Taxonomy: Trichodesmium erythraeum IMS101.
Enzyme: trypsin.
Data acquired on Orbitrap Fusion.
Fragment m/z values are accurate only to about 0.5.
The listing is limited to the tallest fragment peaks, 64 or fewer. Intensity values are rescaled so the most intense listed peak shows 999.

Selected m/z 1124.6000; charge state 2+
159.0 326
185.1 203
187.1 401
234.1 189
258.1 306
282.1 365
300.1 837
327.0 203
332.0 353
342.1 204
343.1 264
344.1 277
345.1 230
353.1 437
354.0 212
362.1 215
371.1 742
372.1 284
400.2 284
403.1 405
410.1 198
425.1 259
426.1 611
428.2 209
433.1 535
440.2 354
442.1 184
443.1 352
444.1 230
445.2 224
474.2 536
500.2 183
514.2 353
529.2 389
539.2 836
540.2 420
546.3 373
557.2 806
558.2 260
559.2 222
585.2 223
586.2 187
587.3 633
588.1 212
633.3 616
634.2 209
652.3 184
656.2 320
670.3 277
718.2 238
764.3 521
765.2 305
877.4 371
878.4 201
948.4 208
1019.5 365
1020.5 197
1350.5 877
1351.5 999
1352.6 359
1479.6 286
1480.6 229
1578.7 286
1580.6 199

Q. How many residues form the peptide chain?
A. 22 residues in total.

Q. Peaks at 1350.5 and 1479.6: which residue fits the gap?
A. Gap 129.1: glutamate (E), residue mass 129.0.

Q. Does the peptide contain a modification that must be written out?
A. No, none.

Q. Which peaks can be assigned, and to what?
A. y2 +SK at 234.1, y3 +Q at 362.1, y4 +A at 433.1, y5 +L at 546.3, y6 +S at 633.3, y7 +M at 764.3, y8 +L at 877.4, y9 +A at 948.4, y10 +A at 1019.5, y13 +PYA at 1350.5, y14 +E at 1479.6, y15 +V at 1578.7, b2 +SV at 187.1, b3 +I at 300.1, b4 +A at 371.1, b5 +G at 428.2, b6 +E at 557.2, b7 +I at 670.3, y3-H2O at 344.1, b3-H2O at 282.1, b4-H2O at 353.1, b5-H2O at 410.1, b6-H2O at 539.2, b7-H2O at 652.3, a2 at 159.0, a4 at 343.1, a5 at 400.2, a6 or y5-NH3 at 529.2, b6+i at 558.2, y6+i at 634.2, y7+i at 765.2, y8+i at 878.4, y10+i at 1020.5, y14+i at 1480.6

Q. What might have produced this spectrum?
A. SVIAGEIVEPYAAALMSLAQSK (prob. 0.99)

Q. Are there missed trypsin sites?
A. There are none.